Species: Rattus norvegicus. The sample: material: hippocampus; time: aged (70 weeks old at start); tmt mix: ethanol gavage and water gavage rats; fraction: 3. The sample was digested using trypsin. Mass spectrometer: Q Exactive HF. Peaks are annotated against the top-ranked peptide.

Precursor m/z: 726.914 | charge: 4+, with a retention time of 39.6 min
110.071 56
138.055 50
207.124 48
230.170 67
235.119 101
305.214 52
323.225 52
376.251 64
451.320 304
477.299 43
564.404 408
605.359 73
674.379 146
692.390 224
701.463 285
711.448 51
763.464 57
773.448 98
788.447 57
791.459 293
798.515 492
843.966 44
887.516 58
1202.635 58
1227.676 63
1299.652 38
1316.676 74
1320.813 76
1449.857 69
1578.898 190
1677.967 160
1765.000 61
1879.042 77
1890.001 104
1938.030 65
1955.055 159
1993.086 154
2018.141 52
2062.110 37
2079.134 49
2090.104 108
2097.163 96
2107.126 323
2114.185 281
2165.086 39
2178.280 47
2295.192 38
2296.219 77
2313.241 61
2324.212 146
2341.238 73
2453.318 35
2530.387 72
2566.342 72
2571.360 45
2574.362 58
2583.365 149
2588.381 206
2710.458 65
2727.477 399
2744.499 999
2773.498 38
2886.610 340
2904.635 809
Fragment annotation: 2904.635 p | 798.515 y4 | 564.404 y2 | 2107.126 b14 | 451.320 y1 | 791.459 b5 | 701.463 y3 | 2114.185 y13 | 692.390 b4 | 1578.898 b9 | 1677.967 b10 | 1993.086 b13 | 2324.212 b16-NH3 | 674.379 b4-H2O | 2090.104 b14-NH3 | 235.119 internal-PH | 773.448 b5-H2O | 2097.163 y13-NH3 | 1879.042 b12 | 1320.813 b7 | 605.359 b3 | 2341.238 b16 | 1449.857 b8 | 376.251 b1 | 1227.676 y8 | 1765.000 b11 | 2313.241 a16 | 887.516 internal-PK[TMTpro]EEV | 788.447 internal-PK[TMTpro]EE | 763.464 a5 | 110.071 H immonium | 305.214 cleaved tag | 2079.134 a14 | 207.124 internal-PH-CO | 477.299 b2
Best candidate: [TMTpro]-ATQSVPK[TMTpro]EEVSNNNPHLK[TMTpro]
Confidence: 99%
Alternative assignments: none
Mods: a TMTpro tag on the N-terminus, a TMTpro tag on K7 and a TMTpro tag on K18; Molecular formula: C108[13C]21H213N29[15N]6O39; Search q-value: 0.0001; Protein match: GrpE protein homolog 1, mitochondrial (Grpel1, P97576); Protein positions: 121-138; Organism: Rattus norvegicus; Neutral mass: 2903.627 Da; Residues the ladder does not order: P6-K7